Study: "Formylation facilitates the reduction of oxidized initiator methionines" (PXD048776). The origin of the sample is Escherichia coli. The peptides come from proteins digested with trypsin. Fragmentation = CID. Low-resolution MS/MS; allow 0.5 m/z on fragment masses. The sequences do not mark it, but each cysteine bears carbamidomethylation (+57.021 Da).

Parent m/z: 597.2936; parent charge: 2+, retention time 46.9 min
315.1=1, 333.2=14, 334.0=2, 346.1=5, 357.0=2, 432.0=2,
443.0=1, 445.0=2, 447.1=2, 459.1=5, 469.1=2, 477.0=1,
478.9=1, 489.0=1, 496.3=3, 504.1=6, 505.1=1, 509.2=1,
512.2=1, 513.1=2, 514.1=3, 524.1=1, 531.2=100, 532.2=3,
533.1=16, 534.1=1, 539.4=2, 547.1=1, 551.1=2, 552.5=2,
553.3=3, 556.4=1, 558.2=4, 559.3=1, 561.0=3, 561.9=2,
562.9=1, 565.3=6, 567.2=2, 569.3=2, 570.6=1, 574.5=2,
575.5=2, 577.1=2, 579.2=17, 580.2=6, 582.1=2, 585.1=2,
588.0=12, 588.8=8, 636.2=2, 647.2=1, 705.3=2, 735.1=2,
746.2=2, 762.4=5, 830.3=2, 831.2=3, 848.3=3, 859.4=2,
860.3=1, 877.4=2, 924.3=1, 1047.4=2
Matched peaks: 346.1 is y3+ | 459.1 is y4+ | 558.2 is y5+ | 762.4 is y7+ | 877.4 is y8+ | 496.3 is y9++ | 735.1 is b7+ | 848.3 is b8+ | 531.2 is y10-H2O++ | 831.2 is b8-NH3+ | 588.0 is precursor-H2O++ | 559.3 is y5+ isotope
Top hit: DSNDGFVIAQK
Match probability: 99%
Alternative assignments: none
Chemical formula: C51H80N14O19
Error: +0.2 ppm
Matched intensity: 49%
Backbone bonds with an ion: 6 of 10
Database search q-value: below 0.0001
From protein: ATP-dependent DNA helicase RecG (recG, Q8XD86)
Location: 615-625
Taxon: Escherichia coli
Measured neutral mass: 1192.573 Da
Residues the ladder does not order: D1-S2, G5-F6, A9-K11